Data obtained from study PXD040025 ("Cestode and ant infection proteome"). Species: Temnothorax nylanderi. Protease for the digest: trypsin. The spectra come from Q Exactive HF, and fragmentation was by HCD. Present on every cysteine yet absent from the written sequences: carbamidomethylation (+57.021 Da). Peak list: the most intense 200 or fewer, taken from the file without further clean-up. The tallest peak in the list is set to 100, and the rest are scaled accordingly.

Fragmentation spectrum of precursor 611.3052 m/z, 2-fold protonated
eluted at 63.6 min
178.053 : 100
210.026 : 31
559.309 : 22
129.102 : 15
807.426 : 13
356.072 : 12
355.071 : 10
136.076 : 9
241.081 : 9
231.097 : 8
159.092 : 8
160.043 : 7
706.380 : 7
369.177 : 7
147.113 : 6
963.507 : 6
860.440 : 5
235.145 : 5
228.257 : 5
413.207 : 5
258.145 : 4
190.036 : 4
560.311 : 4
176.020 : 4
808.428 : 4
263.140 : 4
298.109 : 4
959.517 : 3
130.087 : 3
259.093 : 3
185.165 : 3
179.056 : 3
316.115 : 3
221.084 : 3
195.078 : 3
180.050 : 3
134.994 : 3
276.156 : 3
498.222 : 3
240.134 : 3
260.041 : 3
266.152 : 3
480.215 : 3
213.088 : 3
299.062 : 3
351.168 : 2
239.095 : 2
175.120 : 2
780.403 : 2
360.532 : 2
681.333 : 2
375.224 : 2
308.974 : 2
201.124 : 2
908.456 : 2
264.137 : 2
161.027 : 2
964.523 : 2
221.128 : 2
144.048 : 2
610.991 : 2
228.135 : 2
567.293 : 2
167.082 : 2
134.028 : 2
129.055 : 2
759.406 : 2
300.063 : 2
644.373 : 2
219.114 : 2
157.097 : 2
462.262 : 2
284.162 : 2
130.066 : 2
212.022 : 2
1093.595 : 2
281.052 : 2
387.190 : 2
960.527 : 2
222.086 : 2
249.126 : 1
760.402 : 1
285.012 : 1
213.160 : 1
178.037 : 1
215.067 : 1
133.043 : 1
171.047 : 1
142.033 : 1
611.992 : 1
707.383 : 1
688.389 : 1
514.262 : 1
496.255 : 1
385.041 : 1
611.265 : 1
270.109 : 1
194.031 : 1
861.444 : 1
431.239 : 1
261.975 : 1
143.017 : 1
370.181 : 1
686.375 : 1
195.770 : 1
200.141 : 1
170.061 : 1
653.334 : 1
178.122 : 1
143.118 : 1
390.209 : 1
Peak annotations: 147.113 (y1) | 276.156 (y2) | 375.224 (y3) | 462.262 (y4) | 559.309 (y5) | 706.380 (y6) | 807.426 (y7) | 963.507 (y9) | 259.093 (b2) | 316.115 (b3) | 129.102 (y1-18) | 130.087 (y1-17) | 258.145 (y2-18) | 241.081 (b2-18) | 498.222 (b5-18) | 231.097 (a2) | 266.152 (int PSV-18) | 284.162 (int PSV) | 387.190 (int EGVT) | 413.207 (int PSVE) | 560.311 (y5+i) | 707.383 (y6+i) | 808.428 (y7+i)
Peptide call: EEGVTFPSVEK 99%
Modified residues: none
Molecular formula: C54H84N12O20
Theoretical neutral mass: 1220.5925 Da
Explained intensity: 27%
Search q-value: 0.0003
Neutral mass: 1220.596 Da